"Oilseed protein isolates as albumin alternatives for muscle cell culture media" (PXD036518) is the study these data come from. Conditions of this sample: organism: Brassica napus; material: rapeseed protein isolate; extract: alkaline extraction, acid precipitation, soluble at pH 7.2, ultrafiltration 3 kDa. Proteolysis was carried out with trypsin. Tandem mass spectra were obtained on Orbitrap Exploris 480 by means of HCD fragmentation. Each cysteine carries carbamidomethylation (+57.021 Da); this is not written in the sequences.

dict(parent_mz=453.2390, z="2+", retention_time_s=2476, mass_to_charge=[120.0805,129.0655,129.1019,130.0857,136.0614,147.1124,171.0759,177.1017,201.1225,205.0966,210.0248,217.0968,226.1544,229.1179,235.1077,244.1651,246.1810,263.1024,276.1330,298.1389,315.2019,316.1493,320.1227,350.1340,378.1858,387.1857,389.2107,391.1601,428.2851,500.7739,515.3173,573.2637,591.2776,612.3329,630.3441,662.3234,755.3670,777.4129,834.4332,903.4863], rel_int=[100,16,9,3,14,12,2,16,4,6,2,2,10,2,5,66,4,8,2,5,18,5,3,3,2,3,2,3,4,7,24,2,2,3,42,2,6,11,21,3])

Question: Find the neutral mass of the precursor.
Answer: 904.463 Da; that is (m/z − 1.00728) times 2.

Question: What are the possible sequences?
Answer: AGFDSLAPK
Assignment confidence: 99%

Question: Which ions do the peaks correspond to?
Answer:
- 147.1124: y1
- 244.1651: y2
- 315.2019: y3
- 428.2851: y4
- 515.3173: y5
- 630.3441: y6
- 777.4129: y7
- 389.2107: y7^2+
- 834.4332: y8
- 129.0655: b2
- 276.1330: b3
- 391.1601: b4
- 591.2776: b6
- 129.1019: y1-H2O
- 130.0857: y1-NH3
- 226.1544: y2-H2O
- 612.3329: y6-H2O
- 573.2637: b6-H2O
- 177.1017: int. GF-CO
- 201.1225: int. SL
- 205.0966: int. GF
- 235.1077: int. FD-CO
- 263.1024: int. FD
- 298.1389: int. DSL-H2O
- 316.1493: int. DSL
- 320.1227: int. GFD
- 350.1340: int. FDS
- 387.1857: int. DSLA
- 120.0805: imm(F)

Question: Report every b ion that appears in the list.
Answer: b2, b3, b4 and b6.

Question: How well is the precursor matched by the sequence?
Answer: Calculated m/z: 453.2400; error: -2.2 ppm.